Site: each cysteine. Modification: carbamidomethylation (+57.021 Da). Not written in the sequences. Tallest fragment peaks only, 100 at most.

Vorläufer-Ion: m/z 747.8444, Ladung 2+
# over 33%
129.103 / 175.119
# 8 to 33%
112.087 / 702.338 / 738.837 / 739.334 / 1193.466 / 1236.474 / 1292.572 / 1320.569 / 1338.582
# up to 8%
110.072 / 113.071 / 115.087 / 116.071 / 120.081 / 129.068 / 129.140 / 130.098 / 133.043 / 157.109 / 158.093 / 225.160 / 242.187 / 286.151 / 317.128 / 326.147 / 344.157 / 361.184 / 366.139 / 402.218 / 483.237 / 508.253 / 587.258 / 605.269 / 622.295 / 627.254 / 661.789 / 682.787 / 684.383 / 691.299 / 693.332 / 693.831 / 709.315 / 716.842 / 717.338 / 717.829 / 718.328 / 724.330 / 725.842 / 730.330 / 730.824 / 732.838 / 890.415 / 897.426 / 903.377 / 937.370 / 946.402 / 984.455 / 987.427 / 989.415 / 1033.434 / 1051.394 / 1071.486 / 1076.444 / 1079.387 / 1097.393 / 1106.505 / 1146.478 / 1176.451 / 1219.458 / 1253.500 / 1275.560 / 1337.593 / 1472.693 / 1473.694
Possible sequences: unassigned

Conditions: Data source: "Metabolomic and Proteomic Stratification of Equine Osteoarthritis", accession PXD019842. Origin (species): Equus caballus. The protein sample was treated with trypsin for digestion. MS instrument: Q Exactive.